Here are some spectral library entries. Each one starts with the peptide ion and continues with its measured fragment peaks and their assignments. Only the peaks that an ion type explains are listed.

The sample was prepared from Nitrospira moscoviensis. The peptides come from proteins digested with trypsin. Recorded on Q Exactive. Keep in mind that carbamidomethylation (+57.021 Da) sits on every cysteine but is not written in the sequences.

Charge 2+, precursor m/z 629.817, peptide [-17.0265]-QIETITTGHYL
102.055[66] [E immonium]
110.071[69] [H immonium]
136.075[43] [Y immonium]
197.127[98] [a2]
225.122[54] [b2]
354.161[35] [b3]
397.180[62] [internal-TTGH]
437.199[100] [b4-H2O]
455.208[64] [b4]
590.291[28] [y5]
691.338[49] [y6]
Posterior probability: 0.99

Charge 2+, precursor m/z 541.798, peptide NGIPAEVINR
84.045[8] [E-H2O immonium]
86.097[100] [L/I immonium]
102.055[7] [E immonium]
112.087[5] [R-NH3 immonium]
144.076[6] [a2]
158.091[5] [y1-NH3]
172.071[45] [b2]
175.119[34] [y1]
257.160[4] [a3]
267.145[4] [b3-H2O]
268.128[9] [b3-NH3]
285.155[18] [b3]
298.140[7] [internal-PAE]
397.206[7] [internal-PAEV]
501.312[4] [y4]
630.354[5] [y5]
781.413[4] [y7-NH3]
798.443[54] [y7]
Posterior probability: 0.99

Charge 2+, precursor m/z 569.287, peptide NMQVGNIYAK
84.045[43] [Q-NH3 immonium]
84.081[42] [K-NH3 immonium]
86.097[50] [L/I immonium]
87.055[26] [a1]
101.071[100] [Q immonium]
104.053[53] [M immonium]
129.102[73] [y1-H2O]
130.086[31] [y1-NH3]
136.075[66] [Y immonium]
147.112[63] [y1]
200.138[27] [y2-H2O]
218.095[96] [a2]
218.149[39] [y2]
229.064[22] [b2-NH3]
246.089[39] [b2]
271.138[21] [internal-VGN]
285.154[29] [internal-QVG]
357.118[17] [b3-NH3]
374.147[44] [b3]
381.212[56] [y3]
384.222[9] [internal-VGNI]
560.774[12] [p-NH3++]
665.361[57] [y6]
764.427[44] [y7]
875.455[28] [y8-NH3]
Posterior probability: 0.99

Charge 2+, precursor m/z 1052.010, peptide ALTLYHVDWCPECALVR
157.109[6] [y1-H2O]
157.132[14] [a2]
159.091[8] [W immonium]
175.118[28] [y1]
185.127[24] [b2]
199.106[7] [internal-PE-CO]
209.139[16] [internal-HV-CO]
215.139[8] [internal-LT]
227.102[26] [internal-PE]
237.134[8] [internal-HV]
268.164[41] [b3-H2O]
286.174[52] [b3]
301.129[23] [internal-YH]
352.161[12] [internal-HVD]
371.265[9] [a4]
381.248[27] [b4-H2O]
387.129[7] [internal-CPE]
399.258[16] [b4]
414.208[11] [internal-LYH]
618.341[13] [y5]
671.386[17] [a6]
681.368[10] [b6-H2O]
699.381[31] [b6]
771.351[14] [y12++]
798.450[19] [b7]
844.427[51] [y7]
913.464[12] [b8]
1004.459[32] [y8]
1190.537[75] [y9]
1305.566[100] [y10]
1404.635[47] [y11]
1541.695[48] [y12]
1704.750[18] [y13]
Posterior probability: 0.99